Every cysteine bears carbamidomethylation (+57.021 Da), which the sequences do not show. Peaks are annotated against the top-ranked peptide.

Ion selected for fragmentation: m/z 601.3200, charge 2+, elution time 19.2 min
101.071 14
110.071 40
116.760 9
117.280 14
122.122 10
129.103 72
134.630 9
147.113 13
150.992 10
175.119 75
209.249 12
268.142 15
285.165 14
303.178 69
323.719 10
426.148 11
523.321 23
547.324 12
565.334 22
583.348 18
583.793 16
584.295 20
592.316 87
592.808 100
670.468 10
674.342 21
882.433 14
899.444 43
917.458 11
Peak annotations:
* 175.119 = y1 +R
* 303.178 = y2 +Q
* 674.342 = y5 +ELE
* 917.458 = y7 +KD
* 285.165 = b2 +QR
* 899.444 = b7
* 268.142 = b2-NH3
* 882.433 = b7-NH3
* 101.071 = a1
* 592.316 = parent-H2O 2+
* 592.808 = parent-NH3 2+
Top hit: QRKDELEQR (90%)
Modifications: none
Formula: C48H84N18O18
Intensity explained: 58%
Bonds covered: 4 of 8
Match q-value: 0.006

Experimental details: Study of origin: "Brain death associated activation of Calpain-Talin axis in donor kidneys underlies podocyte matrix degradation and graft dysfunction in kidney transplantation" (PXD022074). Source species: Homo sapiens. Experimental condition: run type: fraction series; material: kidney cortex biopsy, pooled; fraction: gel slice 11. The protease used was trypsin. The mass spectrometer used for acquisition was Q Exactive HF.